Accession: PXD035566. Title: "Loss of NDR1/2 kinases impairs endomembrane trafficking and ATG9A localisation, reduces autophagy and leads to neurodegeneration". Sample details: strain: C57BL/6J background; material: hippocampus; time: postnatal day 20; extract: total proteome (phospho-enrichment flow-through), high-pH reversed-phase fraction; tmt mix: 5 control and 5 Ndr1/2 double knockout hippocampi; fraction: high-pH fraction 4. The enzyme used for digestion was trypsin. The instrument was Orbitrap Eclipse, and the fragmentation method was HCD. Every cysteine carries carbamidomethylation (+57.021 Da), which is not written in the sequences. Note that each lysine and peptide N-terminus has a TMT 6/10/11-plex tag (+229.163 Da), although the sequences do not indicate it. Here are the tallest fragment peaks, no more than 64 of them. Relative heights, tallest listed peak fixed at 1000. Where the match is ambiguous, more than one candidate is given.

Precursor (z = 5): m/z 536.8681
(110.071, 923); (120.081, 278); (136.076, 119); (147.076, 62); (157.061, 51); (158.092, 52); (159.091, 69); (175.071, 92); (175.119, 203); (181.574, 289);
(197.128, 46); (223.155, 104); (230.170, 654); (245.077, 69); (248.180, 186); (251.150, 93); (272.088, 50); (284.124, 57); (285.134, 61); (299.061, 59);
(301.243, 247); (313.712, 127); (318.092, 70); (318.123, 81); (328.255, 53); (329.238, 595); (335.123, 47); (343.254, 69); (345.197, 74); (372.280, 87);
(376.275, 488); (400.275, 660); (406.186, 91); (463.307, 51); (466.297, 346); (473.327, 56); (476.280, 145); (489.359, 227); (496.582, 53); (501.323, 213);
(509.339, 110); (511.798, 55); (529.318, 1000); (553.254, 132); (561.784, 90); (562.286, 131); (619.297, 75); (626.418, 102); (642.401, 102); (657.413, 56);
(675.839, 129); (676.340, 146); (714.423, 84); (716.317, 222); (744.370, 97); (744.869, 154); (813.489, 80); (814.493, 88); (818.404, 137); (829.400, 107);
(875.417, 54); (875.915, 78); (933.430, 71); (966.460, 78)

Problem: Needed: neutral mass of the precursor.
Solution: 2679.304 Da = 5 × (m/z − 1.00728).

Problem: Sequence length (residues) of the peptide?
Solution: A total of 20 residues.

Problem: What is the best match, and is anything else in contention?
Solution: VAELSSDDFHLDRHLYFACR [confident, 99%]

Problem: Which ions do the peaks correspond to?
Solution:
| m/z | ion |
|---|---|
| 175.119 | y1 |
| 406.186 | y3 |
| 553.254 | y4 |
| 716.317 | y5 |
| 829.400 | y6 |
| 966.460 | y7 |
| 561.784 | y8++ |
| 619.297 | y9++ |
| 675.839 | y10++ |
| 744.370 | y11++ |
| 496.582 | y11+++ |
| 875.417 | y13++ |
| 329.238 | b1 |
| 400.275 | b2 |
| 529.318 | b3 |
| 642.401 | b4 |
| 158.092 | y1-NH3 |
| 318.123 | y2-NH3 |
| 301.243 | a1 |
| 372.280 | a2 |
| 501.323 | a3 |
| 147.076 | internal SS-CO |
| 157.061 | internal SS-H2O |
| 175.071 | internal SS |
| 223.155 | internal HL-CO |
| 251.150 | internal HL |
| 285.134 | internal FH |
| 318.092 | internal SDD |
| 110.071 | H immonium |
| 120.081 | F immonium |
| 136.076 | Y immonium |
| 230.170 | intact tag |
| 676.340 | y10++ isotope |
| 744.869 | y11++ isotope |
| 875.915 | y13++ isotope |